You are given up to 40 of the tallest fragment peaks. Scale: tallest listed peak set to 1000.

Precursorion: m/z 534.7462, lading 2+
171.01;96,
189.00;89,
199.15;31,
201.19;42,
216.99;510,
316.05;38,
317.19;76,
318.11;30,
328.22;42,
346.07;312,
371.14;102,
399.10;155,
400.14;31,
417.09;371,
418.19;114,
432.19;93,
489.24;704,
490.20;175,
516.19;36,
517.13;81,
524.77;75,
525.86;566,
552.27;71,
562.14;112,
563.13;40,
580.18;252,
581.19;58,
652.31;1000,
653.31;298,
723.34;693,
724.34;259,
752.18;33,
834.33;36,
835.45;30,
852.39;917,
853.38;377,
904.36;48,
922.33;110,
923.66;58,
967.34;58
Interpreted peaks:
- 317.19: y3 +AVK
- 432.19: y4 +D
- 489.24: y5 +G
- 652.31: y6 +Y
- 723.34: y7 +A
- 852.39: y8 +E
- 967.34: y9 +D
- 216.99: b2 +TD
- 346.07: b3 +E
- 417.09: b4 +A
- 580.18: b5 +Y
- 752.18: b7 +GD
- 922.33: b9 +AV
- 834.33: y8-H2O
- 199.15: b2-H2O
- 328.22: b3-H2O
- 399.10: b4-H2O
- 562.14: b5-H2O
- 904.36: b9-H2O
- 189.00: a2
- 552.27: a5
- 525.86: prec-H2O^2
- 418.19: b4 13C
- 490.20: y5 13C
- 563.13: b5-H2O 13C
- 581.19: b5 13C
- 653.31: y6 13C
- 724.34: y7 13C
- 853.38: y8 13C
Best match: TDEAYGDAVK
Assignment confidence: 0.99
Molecular formula: C45H69N11O19; Share of listed intensity explained: 92%; Protein match: Phosphoglycerate kinase (pgk, A0A7W0C0J8); Location: 91-100; Taxon: Thermaerobacillus caldiproteolyticus; Order not shown by the fragments: A8-V9

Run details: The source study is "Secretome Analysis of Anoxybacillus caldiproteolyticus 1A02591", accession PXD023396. The sample comes from Thermaerobacillus caldiproteolyticus. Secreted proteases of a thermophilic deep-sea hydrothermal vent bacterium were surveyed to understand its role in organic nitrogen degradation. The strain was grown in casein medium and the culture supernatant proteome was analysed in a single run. The digesting enzyme was trypsin. How were the spectra acquired? On LTQ Orbitrap Elite, using CID. Fragment tolerance: 0.5 m/z.